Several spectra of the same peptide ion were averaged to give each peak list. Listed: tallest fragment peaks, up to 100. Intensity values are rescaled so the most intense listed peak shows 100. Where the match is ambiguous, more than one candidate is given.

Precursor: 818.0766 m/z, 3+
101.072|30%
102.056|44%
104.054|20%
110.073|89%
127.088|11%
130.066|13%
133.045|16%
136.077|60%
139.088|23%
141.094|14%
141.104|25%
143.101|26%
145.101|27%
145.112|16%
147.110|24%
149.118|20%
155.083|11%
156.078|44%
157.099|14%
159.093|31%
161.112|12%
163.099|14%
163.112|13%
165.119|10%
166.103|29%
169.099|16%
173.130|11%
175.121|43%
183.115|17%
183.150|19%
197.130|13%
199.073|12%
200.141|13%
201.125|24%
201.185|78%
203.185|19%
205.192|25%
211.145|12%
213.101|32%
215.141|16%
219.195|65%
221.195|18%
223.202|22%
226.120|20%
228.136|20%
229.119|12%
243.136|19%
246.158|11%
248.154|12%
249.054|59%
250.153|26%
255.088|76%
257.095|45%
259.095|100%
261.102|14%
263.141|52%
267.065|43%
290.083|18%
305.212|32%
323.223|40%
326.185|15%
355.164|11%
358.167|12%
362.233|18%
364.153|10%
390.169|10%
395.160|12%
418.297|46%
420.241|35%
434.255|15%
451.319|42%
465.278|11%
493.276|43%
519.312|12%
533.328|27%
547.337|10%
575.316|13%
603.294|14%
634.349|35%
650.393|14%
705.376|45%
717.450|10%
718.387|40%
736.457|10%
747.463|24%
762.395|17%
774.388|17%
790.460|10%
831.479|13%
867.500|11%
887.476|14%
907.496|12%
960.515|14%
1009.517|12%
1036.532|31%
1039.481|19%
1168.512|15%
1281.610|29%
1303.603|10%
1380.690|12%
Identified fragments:
mz,ion
156.078,y1
213.101,y2
326.185,y3
603.294,y5
1303.603,y11
418.297,b1
533.328,b2
747.463,b4
907.496,b5
1036.532,b6
101.072,Imm-Q
102.056,Imm-E
104.054,Imm-M
110.073,Imm-H
133.045,Imm-C(cam)
136.077,Imm-Y
305.212,cleaved tag
Hits:
1. (itraq8)-LDTLC(cam)ELNVMEQVYNLGH (confidence 0.99)
Modifications: an iTRAQ 8-plex tag on the N-terminus and carbamidomethylation on C5; Chemical formula: C99[13C]7H170N27[15N]O34S2; Monoisotopic mass: 2451.2081 Da; Share of listed intensity explained: 22%; Source protein: Carbonic anhydrase 2 (can, P61517); Order not fixed by the main ion series: T3-L4, N8-V13, Y14-N15

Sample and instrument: Taxonomy: Escherichia coli. Fragmentation | HCD.